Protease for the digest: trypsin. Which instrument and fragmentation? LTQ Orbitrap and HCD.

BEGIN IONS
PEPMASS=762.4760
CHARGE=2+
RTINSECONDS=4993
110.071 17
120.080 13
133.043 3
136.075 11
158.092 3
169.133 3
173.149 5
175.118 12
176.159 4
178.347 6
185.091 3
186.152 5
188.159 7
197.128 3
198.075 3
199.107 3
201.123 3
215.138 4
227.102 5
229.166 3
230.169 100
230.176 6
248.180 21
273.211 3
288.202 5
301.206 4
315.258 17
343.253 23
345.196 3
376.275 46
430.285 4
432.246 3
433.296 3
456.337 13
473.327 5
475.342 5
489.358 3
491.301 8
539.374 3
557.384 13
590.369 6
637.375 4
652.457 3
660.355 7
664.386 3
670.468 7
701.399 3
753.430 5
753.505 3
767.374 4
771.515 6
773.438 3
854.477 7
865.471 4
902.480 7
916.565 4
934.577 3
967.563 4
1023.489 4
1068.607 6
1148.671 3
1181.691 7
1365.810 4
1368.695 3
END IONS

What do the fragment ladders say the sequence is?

The precursor ion at m/z 762.4760 carries charge 2+, so its neutral mass is 1522.937 Da.

y series from the C-terminal end, starting value H2O + H+ (19.018):
y1 376.275: +357.257 = K(+229.16)
y2 491.301: +115.026 = D
y3 590.369: +99.068 = V
y4 753.430: +163.061 = Y
y5 854.477: +101.047 = T
y6 967.563: +113.086 = L/I
y7 1068.607: +101.044 = T
y8 1181.691: +113.084 = L/I
Mass difference, last y ion to MH+: 342.25 = L/I with the terminal +229.16

b ladder as read from the N-terminus, with a proton (1.007) as the base:
b1 343.253: +342.246 = L/I with the terminal +229.16
b2 456.337: +113.084 = L/I
b3 557.384: +101.047 = T
b4 670.468: +113.084 = L/I
b5 771.515: +101.047 = T
b6 934.577: +163.062 = Y
b8 1148.671: +214.094 = a gap that could be D + V
Subtracting water and the last b ion from MH+: 357.26 = K(+229.16)

Peptide matched to the spectrum: (tmt)-ILTLTYVDK(tmt), computed mass 1522.938 Da. The masses do not tell L from I, so that choice is not read from the ladders.

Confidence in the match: 99%
What each peak is:
immonium Y	136.075
whole tag	230.169
a1	315.258
b1	343.253
y1	376.275
b2	456.337
y2	491.301
b3-H2O	539.374
b3	557.384
y3	590.369
b4-H2O	652.457
b4	670.468
y4	753.430
b5-H2O	753.505
b5	771.515
y5	854.477
b6-H2O	916.565
b6	934.577
y6	967.563
y7	1068.607
b8	1148.671
y8	1181.691